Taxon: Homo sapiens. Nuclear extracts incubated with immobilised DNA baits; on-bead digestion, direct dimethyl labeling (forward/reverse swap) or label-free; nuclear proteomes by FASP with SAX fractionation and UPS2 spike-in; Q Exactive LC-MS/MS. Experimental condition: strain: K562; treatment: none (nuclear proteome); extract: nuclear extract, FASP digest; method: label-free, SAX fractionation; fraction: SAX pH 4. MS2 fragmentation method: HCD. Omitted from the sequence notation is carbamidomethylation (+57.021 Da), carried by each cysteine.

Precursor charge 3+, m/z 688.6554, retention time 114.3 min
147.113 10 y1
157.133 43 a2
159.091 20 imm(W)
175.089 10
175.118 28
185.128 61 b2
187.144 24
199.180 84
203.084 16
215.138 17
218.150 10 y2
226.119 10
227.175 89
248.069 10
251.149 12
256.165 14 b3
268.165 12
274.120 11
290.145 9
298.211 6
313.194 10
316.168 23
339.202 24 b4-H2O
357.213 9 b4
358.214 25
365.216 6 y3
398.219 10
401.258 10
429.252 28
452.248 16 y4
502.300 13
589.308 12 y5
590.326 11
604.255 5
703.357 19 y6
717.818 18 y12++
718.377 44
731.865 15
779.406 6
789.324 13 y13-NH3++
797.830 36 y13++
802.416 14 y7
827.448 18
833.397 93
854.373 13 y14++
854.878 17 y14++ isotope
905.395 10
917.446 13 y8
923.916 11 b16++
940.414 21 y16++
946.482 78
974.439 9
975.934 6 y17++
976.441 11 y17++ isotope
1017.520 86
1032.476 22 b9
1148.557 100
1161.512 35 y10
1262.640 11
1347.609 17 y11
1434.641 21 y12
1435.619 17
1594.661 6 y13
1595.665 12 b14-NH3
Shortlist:
1) LAATICSWEDDVNHSFAK: 99%
Modified residues: only the fixed ones
Molecular formula: C90H134N24O30S
Precursor mass error: +1.2 ppm
Matched intensity: 36%
Backbone bonds with an ion: 17 of 17
From protein: Anillin (ANLN, Q9NQW6)
Precursor neutral mass: 2062.944 Da
Order not shown by the fragments: none
Probable second peptide in the scan: ILMAIDSELVDR, 2+, precursor 687.87. Ions: y1 175.12, b2 227.18, y2 290.15, b3 358.21, b4 429.25, y4 502.30, y7 833.40, y8 946.48, y9 1017.52, y10 1148.56